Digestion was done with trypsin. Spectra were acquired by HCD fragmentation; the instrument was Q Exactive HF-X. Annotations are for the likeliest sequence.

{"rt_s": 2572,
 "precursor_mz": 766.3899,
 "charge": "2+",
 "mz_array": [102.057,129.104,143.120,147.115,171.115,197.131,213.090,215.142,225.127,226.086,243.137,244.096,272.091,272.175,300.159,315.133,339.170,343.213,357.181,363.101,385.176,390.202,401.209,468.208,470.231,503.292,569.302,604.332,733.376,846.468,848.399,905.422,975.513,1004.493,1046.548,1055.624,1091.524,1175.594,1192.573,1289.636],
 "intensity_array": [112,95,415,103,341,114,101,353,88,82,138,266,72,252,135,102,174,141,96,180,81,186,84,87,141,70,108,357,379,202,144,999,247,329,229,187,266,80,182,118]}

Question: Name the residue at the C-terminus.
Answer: Lysine, symbol K.

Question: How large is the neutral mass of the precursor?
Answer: With 1.00728 as the proton mass, (m/z − 1.00728) × 2 = 1530.765 Da.

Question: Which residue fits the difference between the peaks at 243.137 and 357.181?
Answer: The separation is 114.044, consistent with asparagine (N) at residue mass 114.043.

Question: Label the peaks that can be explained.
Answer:
mz,ion
102.06,a1
129.10,y1-H2O
147.12,y1
215.14,a2
225.13,b2-H2O
243.14,b2
315.13,internal-NEA
339.17,b3-H2O
357.18,b3
390.20,y3
503.29,y4
604.33,y5
733.38,y6
846.47,y7
975.51,y8
1046.55,y9
1175.59,y10
1289.64,y11

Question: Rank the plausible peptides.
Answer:
1) EINEAELETINEK	99%

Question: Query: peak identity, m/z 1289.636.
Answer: That's y11 at m/z 1289.636, in other words the last 11 residues (NEAELETINEK), charge 1+.